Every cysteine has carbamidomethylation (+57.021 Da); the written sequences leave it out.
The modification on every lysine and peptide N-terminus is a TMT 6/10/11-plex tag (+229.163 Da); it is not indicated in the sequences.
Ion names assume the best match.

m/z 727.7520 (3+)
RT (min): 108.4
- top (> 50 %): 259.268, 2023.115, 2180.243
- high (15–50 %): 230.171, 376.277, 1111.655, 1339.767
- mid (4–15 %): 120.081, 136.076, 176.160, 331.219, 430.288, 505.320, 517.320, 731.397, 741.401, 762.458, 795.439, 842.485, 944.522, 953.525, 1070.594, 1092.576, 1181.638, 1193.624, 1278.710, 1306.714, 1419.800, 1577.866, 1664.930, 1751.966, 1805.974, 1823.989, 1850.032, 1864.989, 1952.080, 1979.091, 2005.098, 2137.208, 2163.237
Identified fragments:
- 230.17: tag ion
- 331.22: b1
- 376.28: y1
- 430.29: b2
- 505.32: y2
- 517.32: b3
- 762.46: y5
- 842.49: b6
- 1092.58: b8
- 1193.62: b9
- 1278.71: a10
- 1306.71: b10
- 1339.77: y10
- 1419.80: b11
- 1577.87: b13
- 1664.93: y13
- 1751.97: y14
- 1805.97: b15
Match: TVSPLDIDTIIASVEK with a sodium ion in place of a proton (+21.982 Da) (unlocalised) (confidence 0.90)
Protein match: Pyruvate dehydrogenase E1 component subunit beta (pdhB, P21882); Taxon: Bacillus subtilis; Neutral mass: 2180.234 Da

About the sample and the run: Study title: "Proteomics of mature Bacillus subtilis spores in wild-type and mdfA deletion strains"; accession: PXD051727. This sample is of Bacillus subtilis PY79 origin. The proteins were cleaved with trypsin. What were the spectra measured on? Orbitrap Fusion.